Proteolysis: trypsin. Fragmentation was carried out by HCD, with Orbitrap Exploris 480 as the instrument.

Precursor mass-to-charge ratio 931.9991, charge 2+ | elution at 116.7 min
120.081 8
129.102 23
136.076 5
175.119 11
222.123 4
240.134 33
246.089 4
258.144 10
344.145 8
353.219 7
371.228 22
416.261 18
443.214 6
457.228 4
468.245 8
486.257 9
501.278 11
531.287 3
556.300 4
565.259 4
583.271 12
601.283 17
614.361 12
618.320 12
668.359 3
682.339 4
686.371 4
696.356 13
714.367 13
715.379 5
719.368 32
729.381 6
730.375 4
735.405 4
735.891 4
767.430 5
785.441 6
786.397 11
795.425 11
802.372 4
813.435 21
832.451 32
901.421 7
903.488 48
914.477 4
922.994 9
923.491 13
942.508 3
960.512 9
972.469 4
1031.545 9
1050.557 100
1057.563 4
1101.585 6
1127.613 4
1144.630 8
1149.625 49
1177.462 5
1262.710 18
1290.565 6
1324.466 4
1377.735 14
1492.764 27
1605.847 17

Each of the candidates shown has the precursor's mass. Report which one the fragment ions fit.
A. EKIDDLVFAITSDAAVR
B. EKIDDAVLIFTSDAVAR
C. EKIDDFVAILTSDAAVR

It's A: EKIDDLVFAITSDAAVR.

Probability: 99%
Fragment annotation: 120.081 is immonium F, 175.119 is y1, 240.134 is b2-18, 258.144 is b2, 344.145 is internal IDD, 353.219 is b3-18, 371.228 is b3, 416.261 is y4, 443.214 is internal DDLV, 457.228 is internal IDDL, 468.245 is b4-18, 486.257 is b4, 531.287 is y5, 583.271 is b5-18, 601.283 is b5, 618.320 is y6, 686.371 is a6, 696.356 is b6-18, 714.367 is b6, 719.368 is y7, 785.441 is a7, 786.397 is b15-18^2, 795.425 is b7-18, 813.435 is b7, 832.451 is y8, 903.488 is y9, 922.994 is precursor-18^2, 923.491 is precursor-17^2, 960.512 is b8, 1031.545 is b9, 1050.557 is y10, 1144.630 is b10, 1149.625 is y11, 1262.710 is y12, 1377.735 is y13, 1492.764 is y14, 1605.847 is y15